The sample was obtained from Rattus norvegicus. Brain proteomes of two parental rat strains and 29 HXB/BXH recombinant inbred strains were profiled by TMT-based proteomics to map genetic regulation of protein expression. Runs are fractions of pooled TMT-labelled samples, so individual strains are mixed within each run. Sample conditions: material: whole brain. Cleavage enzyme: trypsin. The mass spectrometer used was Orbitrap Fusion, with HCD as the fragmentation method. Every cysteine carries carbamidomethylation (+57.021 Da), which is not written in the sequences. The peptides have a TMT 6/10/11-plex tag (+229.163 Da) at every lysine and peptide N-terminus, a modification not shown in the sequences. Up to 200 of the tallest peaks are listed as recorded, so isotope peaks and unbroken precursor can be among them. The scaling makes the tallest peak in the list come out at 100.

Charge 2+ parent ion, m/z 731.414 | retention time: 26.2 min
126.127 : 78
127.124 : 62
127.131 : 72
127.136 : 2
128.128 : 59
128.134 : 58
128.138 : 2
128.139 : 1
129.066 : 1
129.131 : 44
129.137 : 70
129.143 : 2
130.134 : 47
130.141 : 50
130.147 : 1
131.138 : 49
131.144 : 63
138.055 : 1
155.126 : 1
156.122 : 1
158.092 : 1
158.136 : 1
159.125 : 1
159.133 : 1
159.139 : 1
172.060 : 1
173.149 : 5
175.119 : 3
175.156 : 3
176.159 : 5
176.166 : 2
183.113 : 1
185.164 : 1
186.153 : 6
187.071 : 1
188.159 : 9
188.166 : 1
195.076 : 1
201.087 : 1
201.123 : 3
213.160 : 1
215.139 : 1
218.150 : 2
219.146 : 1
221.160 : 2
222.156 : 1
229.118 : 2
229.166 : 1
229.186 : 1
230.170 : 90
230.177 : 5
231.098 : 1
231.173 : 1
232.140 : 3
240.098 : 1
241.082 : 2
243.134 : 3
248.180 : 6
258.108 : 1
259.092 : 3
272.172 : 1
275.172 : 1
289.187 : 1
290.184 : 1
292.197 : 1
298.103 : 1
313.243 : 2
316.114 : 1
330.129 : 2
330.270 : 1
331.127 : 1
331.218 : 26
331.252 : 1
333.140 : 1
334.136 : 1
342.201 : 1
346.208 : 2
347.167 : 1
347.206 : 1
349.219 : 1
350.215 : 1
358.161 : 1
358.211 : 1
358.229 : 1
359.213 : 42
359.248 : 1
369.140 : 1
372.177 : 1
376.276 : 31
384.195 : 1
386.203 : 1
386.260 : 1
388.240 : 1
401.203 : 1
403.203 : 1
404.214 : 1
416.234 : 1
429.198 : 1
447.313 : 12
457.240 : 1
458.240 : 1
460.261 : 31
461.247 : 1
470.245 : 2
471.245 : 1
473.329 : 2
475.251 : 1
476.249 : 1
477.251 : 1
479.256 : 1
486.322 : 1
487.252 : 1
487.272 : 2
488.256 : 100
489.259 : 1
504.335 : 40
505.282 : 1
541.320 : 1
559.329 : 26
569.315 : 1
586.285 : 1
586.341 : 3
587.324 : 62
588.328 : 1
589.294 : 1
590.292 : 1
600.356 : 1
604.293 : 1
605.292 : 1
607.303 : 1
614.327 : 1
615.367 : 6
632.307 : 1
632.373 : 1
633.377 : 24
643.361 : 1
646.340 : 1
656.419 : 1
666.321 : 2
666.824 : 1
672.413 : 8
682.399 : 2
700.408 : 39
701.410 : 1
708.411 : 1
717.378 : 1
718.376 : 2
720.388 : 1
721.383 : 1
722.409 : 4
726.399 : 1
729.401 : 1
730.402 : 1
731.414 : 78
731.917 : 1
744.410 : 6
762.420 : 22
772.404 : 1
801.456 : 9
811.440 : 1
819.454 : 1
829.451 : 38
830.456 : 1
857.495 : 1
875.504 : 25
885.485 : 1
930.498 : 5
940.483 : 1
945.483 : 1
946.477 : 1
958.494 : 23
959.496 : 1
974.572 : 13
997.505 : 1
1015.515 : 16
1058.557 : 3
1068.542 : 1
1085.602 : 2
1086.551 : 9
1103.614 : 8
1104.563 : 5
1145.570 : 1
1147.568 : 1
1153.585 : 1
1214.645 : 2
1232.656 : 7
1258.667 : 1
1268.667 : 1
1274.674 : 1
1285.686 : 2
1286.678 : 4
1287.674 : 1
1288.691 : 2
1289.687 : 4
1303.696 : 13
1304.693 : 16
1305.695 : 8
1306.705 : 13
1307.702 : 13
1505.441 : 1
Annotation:
y1 376.276
y2 447.313
y3 504.335
y4 633.377
y5 762.420
y6 875.504
y7 974.572
y8 1103.614
b1 359.213
b2 488.256
b3 587.324
b4 700.408
b5 829.451
b6 958.494
b7 1015.515
b8 1086.551
y1-17 359.248
y3-18 486.322
y4-18 615.367
y5-18 744.410
y6-18 857.495
y8-18 1085.602
b2-18 470.245
b3-18 569.315
b4-18 682.399
b5-18 811.440
b6-18 940.483
b7-18 997.505
b8-18 1068.542
a1 331.218
a2 460.261
a3 559.329
a4 672.413
a5 801.456
a6 930.498
a8 1058.557
precursor-18(2+) 722.409
precursor(2+) 731.414
int GA 129.066
int VL-28 185.164
int EG 187.071
int EV-28 201.123
int VL 213.160
int LE-28 215.139
int EV 229.118
int EE-28 231.098
int EGA-18 240.098
int EE-18 241.082
int LE 243.134
int EGA 258.108
int EE 259.092
int EEG-18 298.103
int EEG 316.114
int EVL 342.201
int LEE 372.177
int LEEG 429.198
int EVLE 471.245
cleaved tag 230.170
reporter ion 126.127
reporter ion 127.124
reporter ion 127.131
reporter ion 127.136
reporter ion 128.128
reporter ion 128.134
reporter ion 128.138
reporter ion 128.139
reporter ion 129.131
reporter ion 129.137
reporter ion 129.143
reporter ion 130.134
reporter ion 130.141
reporter ion 130.147
reporter ion 131.138
reporter ion 131.144
cleaved tag M+1 231.173
b2 M+1 489.259
b3 M+1 588.328
b4 M+1 701.410
precursor(2+) M+1 731.917
b5 M+1 830.456
b6 M+1 959.496
Candidates, best first:
* EEVLEEGAK | high
Modified residues: only the fixed ones
Formula: C58[13C]8H110N12[15N]2O22
Matched intensity: 86%
Backbone bonds with an ion: 8 of 8
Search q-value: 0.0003
Order taken from the database: none